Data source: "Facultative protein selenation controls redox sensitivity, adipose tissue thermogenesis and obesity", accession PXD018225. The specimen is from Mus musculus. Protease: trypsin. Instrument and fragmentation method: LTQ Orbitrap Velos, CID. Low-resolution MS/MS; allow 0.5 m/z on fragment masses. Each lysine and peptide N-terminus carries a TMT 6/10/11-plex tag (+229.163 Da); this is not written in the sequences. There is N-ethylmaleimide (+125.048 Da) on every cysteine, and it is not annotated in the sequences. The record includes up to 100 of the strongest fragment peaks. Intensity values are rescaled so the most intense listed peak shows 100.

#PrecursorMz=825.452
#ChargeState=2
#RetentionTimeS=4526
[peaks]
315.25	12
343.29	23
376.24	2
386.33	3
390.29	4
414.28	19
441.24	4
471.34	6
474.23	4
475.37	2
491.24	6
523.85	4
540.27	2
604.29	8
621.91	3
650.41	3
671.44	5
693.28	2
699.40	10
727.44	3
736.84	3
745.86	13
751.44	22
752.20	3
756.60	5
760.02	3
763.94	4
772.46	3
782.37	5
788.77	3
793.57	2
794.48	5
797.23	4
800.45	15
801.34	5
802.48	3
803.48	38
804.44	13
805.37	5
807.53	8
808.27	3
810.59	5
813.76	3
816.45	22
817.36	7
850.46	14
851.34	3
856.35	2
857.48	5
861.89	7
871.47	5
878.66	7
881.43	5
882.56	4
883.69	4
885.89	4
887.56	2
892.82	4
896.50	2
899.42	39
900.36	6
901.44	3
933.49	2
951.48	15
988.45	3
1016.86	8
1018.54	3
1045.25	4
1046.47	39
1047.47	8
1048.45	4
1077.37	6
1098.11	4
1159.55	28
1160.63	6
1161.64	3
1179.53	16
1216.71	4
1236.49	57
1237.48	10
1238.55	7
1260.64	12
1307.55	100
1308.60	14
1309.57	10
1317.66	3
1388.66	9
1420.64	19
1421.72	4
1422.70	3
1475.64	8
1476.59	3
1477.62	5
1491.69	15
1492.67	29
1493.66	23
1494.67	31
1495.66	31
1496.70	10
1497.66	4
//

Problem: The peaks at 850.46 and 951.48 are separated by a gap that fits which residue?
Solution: Taking the difference yields 101.02, in agreement with threonine (T), residue mass 101.05.

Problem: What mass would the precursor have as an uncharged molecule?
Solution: Take the m/z, subtract 1.00728, multiply what remains by 2, and you get 1648.889 Da.

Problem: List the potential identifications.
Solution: LAGCTVFITGASR
Est. probability: 99%

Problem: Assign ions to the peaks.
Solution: 390.29 (y4+), 491.24 (y5+), 604.29 (y6+), 751.44 (y7+), 850.46 (y8+), 951.48 (y9+), 1179.53 (y10+), 1236.49 (y11+), 1307.55 (y12+), 343.29 (b1+), 414.28 (b2+), 471.34 (b3+), 699.40 (b4+), 800.45 (b5+), 899.42 (b6+), 1046.47 (b7+), 1159.55 (b8+), 1260.64 (b9+), 1317.66 (b10+), 1388.66 (b11+), 1475.64 (b12+), 474.23 (y5-NH3+), 933.49 (y9-H2O+), 782.37 (b5-H2O+), 881.43 (b6-H2O+), 315.25 (a1+), 386.33 (a2+), 772.46 (a5+), 871.47 (a6+), 1018.54 (a7+), 816.45 (p-H2O++), 801.34 (b5+ M+1), 851.34 (y8+ M+1), 900.36 (b6+ M+1), 1047.47 (b7+ M+1), 1160.63 (b8+ M+1), 1237.48 (y11+ M+1), 1308.60 (y12+ M+1), 1476.59 (b12+ M+1)

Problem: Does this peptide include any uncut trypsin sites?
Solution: There are none.

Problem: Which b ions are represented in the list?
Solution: b1, b2, b3, b4, b5, b6, b7, b8, b9, b10, b11 and b12.

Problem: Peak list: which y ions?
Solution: y4, y5, y6, y7, y8, y9, y10, y11 and y12.